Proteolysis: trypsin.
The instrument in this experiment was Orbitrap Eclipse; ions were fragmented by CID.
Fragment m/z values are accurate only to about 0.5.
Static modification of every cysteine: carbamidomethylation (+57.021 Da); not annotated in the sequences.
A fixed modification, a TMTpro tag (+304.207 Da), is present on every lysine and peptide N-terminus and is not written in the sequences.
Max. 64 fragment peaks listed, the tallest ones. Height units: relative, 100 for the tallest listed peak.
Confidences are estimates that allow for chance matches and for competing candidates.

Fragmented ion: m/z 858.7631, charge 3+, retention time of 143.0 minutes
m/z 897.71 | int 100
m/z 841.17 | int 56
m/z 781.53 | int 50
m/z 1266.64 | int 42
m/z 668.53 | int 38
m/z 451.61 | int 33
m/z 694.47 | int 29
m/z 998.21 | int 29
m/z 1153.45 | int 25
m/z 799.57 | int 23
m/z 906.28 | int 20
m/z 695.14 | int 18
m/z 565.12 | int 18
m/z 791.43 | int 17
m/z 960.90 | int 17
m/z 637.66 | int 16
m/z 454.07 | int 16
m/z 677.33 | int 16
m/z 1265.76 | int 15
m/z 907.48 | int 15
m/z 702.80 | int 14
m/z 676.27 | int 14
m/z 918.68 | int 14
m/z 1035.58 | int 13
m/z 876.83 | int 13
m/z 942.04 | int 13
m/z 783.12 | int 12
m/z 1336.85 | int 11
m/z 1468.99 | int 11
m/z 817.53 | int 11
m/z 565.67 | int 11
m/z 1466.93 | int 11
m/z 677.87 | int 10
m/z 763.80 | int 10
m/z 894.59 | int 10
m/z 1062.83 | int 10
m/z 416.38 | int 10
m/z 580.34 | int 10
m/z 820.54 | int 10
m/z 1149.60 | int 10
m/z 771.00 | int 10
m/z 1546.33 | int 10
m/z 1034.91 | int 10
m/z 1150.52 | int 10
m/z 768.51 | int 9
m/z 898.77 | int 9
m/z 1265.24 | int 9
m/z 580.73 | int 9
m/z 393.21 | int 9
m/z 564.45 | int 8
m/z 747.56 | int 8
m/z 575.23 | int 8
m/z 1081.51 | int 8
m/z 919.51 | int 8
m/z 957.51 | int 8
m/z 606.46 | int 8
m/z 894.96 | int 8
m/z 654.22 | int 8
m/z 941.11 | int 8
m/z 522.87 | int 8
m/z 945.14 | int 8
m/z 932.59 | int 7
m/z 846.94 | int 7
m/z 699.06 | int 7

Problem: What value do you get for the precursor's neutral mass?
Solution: Taking the proton mass 1.00728 off the m/z and then multiplying by 3 gives 2573.267 Da.

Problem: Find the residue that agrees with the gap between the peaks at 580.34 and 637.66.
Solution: The spacing comes out at 57.32. That corresponds to glycine (G), residue mass 57.02.

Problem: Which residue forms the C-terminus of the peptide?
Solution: Residue: lysine (K).

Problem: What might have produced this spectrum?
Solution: GGWDSVQDWMDVLSGGEK, almost certain, 99%

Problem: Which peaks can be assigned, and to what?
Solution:
897.71 b13²⁺
841.17 b12²⁺
781.53 y5
668.53 b9²⁺
451.61 y1
694.47 y4
998.21 b16²⁺
791.43 b11²⁺
637.66 y3
1466.93 b10
894.59 y6
1062.83 b17²⁺
580.34 y2
1149.60 b8
771.00 y11²⁺
941.11 b14²⁺

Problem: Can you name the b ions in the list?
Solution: b8, b9, b10, b11, b12, b13, b14, b16 and b17.

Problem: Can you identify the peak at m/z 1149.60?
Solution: The peak at m/z 1149.60 belongs to b8, i.e. the first 8 residues (GGWDSVQD), charge 1+.